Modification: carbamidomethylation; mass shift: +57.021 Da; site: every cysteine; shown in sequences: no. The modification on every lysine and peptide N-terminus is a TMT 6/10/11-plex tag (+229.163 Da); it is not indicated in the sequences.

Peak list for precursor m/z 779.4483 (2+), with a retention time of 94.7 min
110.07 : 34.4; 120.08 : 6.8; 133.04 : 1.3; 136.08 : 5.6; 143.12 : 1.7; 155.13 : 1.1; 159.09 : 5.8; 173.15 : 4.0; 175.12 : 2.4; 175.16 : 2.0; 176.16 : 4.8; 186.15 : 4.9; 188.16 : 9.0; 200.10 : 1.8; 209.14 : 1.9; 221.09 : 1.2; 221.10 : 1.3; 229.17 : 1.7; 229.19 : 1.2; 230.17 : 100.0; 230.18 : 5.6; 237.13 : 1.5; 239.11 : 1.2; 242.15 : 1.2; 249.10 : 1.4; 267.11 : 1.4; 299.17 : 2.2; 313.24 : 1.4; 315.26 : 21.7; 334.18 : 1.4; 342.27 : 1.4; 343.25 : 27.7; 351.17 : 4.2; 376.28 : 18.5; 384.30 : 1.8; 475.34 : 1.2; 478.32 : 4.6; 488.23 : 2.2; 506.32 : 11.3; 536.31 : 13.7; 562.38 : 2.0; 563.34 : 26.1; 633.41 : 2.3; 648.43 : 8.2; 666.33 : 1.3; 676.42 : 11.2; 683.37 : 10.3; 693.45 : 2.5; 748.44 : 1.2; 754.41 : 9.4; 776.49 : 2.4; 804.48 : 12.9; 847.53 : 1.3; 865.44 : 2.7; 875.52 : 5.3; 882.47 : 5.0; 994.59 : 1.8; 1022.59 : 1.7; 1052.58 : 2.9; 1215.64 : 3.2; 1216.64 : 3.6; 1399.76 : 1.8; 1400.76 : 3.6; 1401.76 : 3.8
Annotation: imm(F) at 120.08, imm(C(cam)) at 133.04, imm(Y) at 136.08, QA internal at 200.10, YG internal at 221.09, intact tag at 230.17, IQ internal at 242.15, GIQ internal at 299.17, a1 at 315.26, YGI internal at 334.18, b1 at 343.25, y1 at 376.28, a2 at 478.32, b2 at 506.32, y2 at 536.31, b3 at 563.34, a4 at 648.43, b4 at 676.42, y3 at 683.37, y4 at 754.41, a5 at 776.49, b5 at 804.48, a6 at 847.53, y5-NH3 at 865.44, b6 at 875.52, y5 at 882.47, a7 at 994.59, b7 at 1022.59, y7 at 1052.58, y8 at 1215.64, y8 isotope at 1216.64
Proposed sequence: LYGIQAFCK (confidence 0.99)
Modifications: only the fixed ones; Molecular formula: C67[13C]8H118N14[15N]2O17S; Intensity explained: 73%; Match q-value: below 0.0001; Measured neutral mass: 1556.882 Da; Residues whose order the peaks leave open: none

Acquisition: The biological material was derived from Homo sapiens. Proteins were cut into peptides with trypsin. Fragment spectra were generated by HCD and measured on Q Exactive HF.